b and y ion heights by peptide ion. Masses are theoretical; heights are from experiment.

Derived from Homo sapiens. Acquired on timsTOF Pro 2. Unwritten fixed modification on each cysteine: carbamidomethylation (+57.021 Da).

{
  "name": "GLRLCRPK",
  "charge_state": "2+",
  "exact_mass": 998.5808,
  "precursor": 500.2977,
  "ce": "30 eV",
  "peakList": [[853.48,58,"b7"],[829.48,35,"y6"],[756.43,67,"b6"],[673.38,100,"y5"],[600.33,57,"b5"],[560.30,89,"y4"],[440.30,65,"b4"],[400.27,42,"y3"],[327.21,73,"b3"],[244.17,48,"y2"]]
}

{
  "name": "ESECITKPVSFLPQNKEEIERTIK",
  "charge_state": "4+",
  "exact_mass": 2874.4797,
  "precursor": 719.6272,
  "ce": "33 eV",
  "peakList": [[1259.70,20,"y10"],[1129.13,54,"y19^2"],[1115.56,37,"b19^2"],[1078.61,36,"y18^2"],[1044.50,32,"b9"],[1017.56,54,"y8"],[1014.56,28,"y17^2"],[966.03,46,"y16^2"],[916.50,28,"y15^2"],[872.98,35,"y14^2"],[865.92,30,"b15^2"],[848.38,49,"b7"],[799.45,69,"y13^2"],[742.91,100,"y12^2"],[720.29,54,"b6"],[639.81,41,"b11^2"],[630.35,45,"y10^2"],[619.24,36,"b5"],[566.27,82,"b10^2"],[473.22,40,"b8^2"],[424.69,46,"b7^2"]]
}

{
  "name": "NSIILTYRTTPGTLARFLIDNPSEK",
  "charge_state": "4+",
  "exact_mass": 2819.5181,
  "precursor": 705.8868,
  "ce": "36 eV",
  "peakList": [[1503.82,38,"y13"],[1310.23,5,"y23^2"],[1289.68,67,"y11"],[1218.65,30,"y10"],[1181.15,58,"b21^2"],[1163.64,44,"b10"],[1124.13,45,"b20^2"],[1062.55,5,"y9"],[961.55,41,"b8"],[953.53,43,"b17^2"],[930.50,49,"y17^2"],[915.48,46,"y8"],[829.45,100,"y15^2"],[805.45,41,"b7"],[802.39,21,"y7"],[780.92,34,"y14^2"],[766.43,54,"b14^2"],[752.41,43,"y13^2"],[701.89,80,"y12^2"],[645.35,49,"y11^2"],[642.38,58,"b6"],[582.32,41,"b10^2"],[574.28,32,"y5"],[541.33,50,"b5"],[460.24,34,"y4"],[428.25,47,"b4"],[363.19,41,"y3"],[315.17,55,"b3"]]
}

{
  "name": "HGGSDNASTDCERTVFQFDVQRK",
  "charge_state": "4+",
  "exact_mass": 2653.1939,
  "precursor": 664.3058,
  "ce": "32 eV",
  "peakList": [[1166.63,19,"y9"],[1101.02,32,"y18^2"],[1067.56,19,"y8"],[1062.94,50,"b19^2"],[1008.48,86,"y16^2"],[964.97,45,"y15^2"],[942.35,17,"b10"],[931.89,37,"b17^2"],[920.49,19,"y7"],[914.44,40,"y14^2"],[867.86,45,"b16^2"],[794.33,100,"b15^2"],[792.44,64,"y6"],[744.79,61,"b14^2"],[726.28,30,"b8"],[645.37,27,"y5"],[639.25,35,"b7"],[568.21,36,"b6"],[530.34,48,"y4"],[454.17,37,"b5"],[431.27,37,"y3"],[396.72,70,"y6^2"],[339.14,28,"b4"]]
}

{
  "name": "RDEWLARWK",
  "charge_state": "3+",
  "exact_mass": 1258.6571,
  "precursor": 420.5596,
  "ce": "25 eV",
  "peakList": [[859.49,7,"y6"],[700.34,22,"b5"],[673.41,35,"y5"],[587.26,21,"b4"],[560.33,22,"y4"],[557.28,33,"b8^2"],[489.29,23,"y3"],[464.24,13,"b7^2"],[401.18,100,"b3"],[386.19,36,"b6^2"],[272.14,30,"b2"]]
}

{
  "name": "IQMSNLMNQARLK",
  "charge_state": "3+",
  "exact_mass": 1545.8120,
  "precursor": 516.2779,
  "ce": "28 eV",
  "peakList": [[1174.64,28,"y10"],[1087.60,13,"y9"],[973.56,37,"y8"],[860.48,23,"y7"],[729.44,31,"y6"],[717.37,41,"y12^2"],[700.86,46,"b12^2"],[687.35,31,"b6"],[653.34,100,"y11^2"],[615.39,20,"y5"],[587.82,32,"y10^2"],[574.27,22,"b5"],[544.31,27,"y9^2"],[487.34,40,"y4"],[487.28,21,"y8^2"],[430.74,44,"y7^2"],[416.30,15,"y3"],[373.19,25,"b3"],[365.22,35,"y6^2"],[260.20,41,"y2"]]
}

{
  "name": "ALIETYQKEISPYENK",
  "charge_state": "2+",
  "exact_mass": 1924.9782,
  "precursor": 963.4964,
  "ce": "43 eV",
  "peakList": [[1665.84,31,"b14"],[1628.78,50,"y13"],[1499.74,23,"y12"],[1189.65,38,"b10"],[1107.57,58,"y9"],[979.47,35,"y8"],[947.52,100,"b8"],[850.43,55,"y7"],[737.35,65,"y6"],[691.37,82,"b6"],[650.31,69,"y5"],[427.26,83,"b4"]]
}

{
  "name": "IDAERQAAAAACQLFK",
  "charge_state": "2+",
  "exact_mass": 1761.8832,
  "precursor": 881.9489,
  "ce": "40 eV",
  "peakList": [[1469.72,49,"b14"],[1356.63,22,"b13"],[1228.57,30,"b12"],[1068.54,44,"b11"],[997.51,90,"b10"],[926.47,65,"b9"],[855.43,37,"b8"],[784.39,39,"b7"],[713.36,54,"b6"],[585.30,70,"b5"],[535.32,75,"y4"],[294.18,88,"y2"],[229.12,100,"b2"]]
}

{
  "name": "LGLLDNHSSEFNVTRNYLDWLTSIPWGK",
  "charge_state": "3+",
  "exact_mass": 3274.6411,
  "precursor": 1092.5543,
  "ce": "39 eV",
  "peakList": [[1105.57,85,"y18^2"],[1066.52,73,"b10"],[850.44,70,"b8"],[487.27,66,"y4"],[397.28,62,"b4"],[284.20,77,"b3"],[204.13,100,"y2"]]
}

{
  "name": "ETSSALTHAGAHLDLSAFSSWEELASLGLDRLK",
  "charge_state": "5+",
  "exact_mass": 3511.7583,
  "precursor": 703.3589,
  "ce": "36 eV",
  "peakList": [[1343.75,29,"y12"],[1276.63,22,"b13"],[1214.71,23,"y11"],[1175.62,83,"y21^2"],[1085.67,67,"y10"],[1085.51,40,"b21^2"],[1005.02,49,"y18^2"],[972.58,35,"y9"],[961.50,83,"y17^2"],[955.45,24,"b10"],[905.44,78,"b18^2"],[901.55,37,"y8"],[898.43,28,"b9"],[852.45,64,"y15^2"],[814.51,47,"y7"],[808.94,56,"y14^2"],[796.39,100,"b16^2"],[765.42,67,"y13^2"],[701.43,98,"y6"],[696.33,31,"b14^2"],[672.38,73,"y12^2"],[644.41,50,"y5"],[607.86,54,"y11^2"],[582.28,70,"b12^2"],[543.34,41,"y10^2"],[531.32,57,"y4"],[486.80,11,"y9^2"],[451.28,42,"y8^2"],[416.30,22,"y3"]]
}